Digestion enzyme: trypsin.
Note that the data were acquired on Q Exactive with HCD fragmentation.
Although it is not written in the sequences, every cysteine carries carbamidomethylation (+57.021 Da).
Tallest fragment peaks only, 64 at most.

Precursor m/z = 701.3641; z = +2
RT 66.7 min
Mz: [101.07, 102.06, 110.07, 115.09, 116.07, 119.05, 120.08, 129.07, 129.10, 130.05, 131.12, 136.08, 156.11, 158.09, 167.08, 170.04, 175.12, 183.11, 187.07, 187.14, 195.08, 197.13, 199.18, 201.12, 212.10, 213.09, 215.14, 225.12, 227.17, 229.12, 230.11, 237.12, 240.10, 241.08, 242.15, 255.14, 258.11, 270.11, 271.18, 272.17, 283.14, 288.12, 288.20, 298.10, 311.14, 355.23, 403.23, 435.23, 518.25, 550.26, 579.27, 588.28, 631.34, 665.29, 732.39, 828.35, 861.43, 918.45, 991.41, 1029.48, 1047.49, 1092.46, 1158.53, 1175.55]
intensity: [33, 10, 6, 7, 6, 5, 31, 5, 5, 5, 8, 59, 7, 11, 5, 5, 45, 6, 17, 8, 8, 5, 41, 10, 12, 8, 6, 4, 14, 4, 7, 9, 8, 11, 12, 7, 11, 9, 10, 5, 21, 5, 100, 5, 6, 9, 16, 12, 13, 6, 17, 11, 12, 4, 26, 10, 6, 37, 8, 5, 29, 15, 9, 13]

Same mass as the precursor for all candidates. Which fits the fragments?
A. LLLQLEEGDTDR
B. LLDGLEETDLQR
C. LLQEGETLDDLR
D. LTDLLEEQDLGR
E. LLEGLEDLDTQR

Answer: C, LLQEGETLDDLR. Matched b and y fragment ions: 4 for A, 4 for B, 13 for C, 2 for D and 4 for E.

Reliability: confident
Assigned peaks: [(288.20, "y2"), (175.12, "y1"), (199.18, "a2"), (918.45, "y8"), (101.07, "imm Q"), (1047.49, "y9"), (732.39, "y6"), (579.27, "y10-H2O++"), (187.07, "internal-EG"), (403.23, "y3"), (227.17, "b2"), (518.25, "y4"), (1175.55, "y10"), (242.15, "internal-LQ"), (631.34, "y5"), (258.11, "internal-QE"), (158.09, "y1-NH3"), (588.28, "y10++"), (271.18, "y2-NH3"), (102.06, "imm E"), (201.12, "internal-LD-CO"), (1158.53, "y10-NH3"), (355.23, "b3"), (270.11, "internal-GET-H2O"), (240.10, "internal-QE-H2O"), (187.14, "internal-TL-CO"), (230.11, "internal-QE-CO"), (861.43, "y7"), (215.14, "internal-TL"), (197.13, "internal-TL-H2O"), (288.12, "internal-GET"), (1029.48, "y9-H2O"), (229.12, "internal-LD")]
Probable co-eluting peptide: YFTYYDDYPR (2+, m/z 701.80): y2 272.17, b2 311.14, y3 435.23, y4 550.26, y5 665.29, y6 828.35, y7 991.41, y8 1092.46